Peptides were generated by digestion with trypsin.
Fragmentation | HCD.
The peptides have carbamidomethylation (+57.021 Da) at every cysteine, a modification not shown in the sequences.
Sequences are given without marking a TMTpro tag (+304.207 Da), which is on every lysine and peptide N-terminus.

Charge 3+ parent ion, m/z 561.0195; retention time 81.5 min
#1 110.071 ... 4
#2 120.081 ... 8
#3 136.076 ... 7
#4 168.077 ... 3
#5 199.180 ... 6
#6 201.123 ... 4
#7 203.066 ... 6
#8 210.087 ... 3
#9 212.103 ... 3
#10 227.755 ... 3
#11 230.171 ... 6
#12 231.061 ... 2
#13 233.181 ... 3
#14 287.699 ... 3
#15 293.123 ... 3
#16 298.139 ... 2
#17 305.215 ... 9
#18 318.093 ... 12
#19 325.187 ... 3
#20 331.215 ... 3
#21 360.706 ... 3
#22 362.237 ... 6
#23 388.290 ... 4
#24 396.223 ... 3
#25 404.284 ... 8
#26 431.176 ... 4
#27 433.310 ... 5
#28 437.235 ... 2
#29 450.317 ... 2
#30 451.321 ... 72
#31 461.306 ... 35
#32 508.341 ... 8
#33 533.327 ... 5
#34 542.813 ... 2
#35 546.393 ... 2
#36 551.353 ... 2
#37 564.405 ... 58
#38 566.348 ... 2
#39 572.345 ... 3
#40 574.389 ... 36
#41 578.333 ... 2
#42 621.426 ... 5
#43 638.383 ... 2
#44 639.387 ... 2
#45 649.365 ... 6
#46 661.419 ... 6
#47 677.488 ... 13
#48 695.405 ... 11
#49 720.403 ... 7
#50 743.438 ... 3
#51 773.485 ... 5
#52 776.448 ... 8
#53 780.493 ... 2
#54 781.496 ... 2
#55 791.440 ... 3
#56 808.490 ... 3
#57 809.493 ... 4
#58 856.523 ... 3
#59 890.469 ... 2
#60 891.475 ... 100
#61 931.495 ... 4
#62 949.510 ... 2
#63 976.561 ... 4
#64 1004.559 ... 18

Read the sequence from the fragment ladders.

For the precursor at m/z 561.0195 in charge state 3+, the neutral mass is 1680.037 Da.

Starting from water plus a proton (19.018), the y series reads from the C-terminus:
y1 451.321: +432.303 = K(+304.21)
y2 564.405: +113.084 = L/I
y3 677.488: +113.083 = L/I
What is left from the last y ion to MH+: 1003.56 = a stretch that the mass alone does not identify

Take a proton (1.007) as the start and read the b series from the N-terminus:
b1 362.237: +361.230 = G with the terminal +304.21
b2 461.306: +99.069 = V
b3 574.389: +113.083 = L/I
b4 661.419: +87.030 = S
b5 776.448: +115.029 = D
b6 891.475: +115.027 = D
b7 1004.559: +113.084 = L/I
(MH+ - H2O) less the final b ion: 658.47 = a stretch that the mass alone does not identify

GVLSDDLLLK, calculated mass 1680.032 Da, is the peptide that was matched. Telling L from I takes more than these masses.

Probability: 0.99
Annotation: 451.32 y1, 564.41 y2, 677.49 y3, 362.24 b1, 461.31 b2, 574.39 b3, 661.42 b4, 776.45 b5, 891.48 b6, 1004.56 b7, 433.31 a2, 546.39 a3, 976.56 a7, 201.12 int(LS), 203.07 int(SD), 231.06 int(DD), 318.09 int(SDD), 431.18 int(LSDD), 305.22 tag ion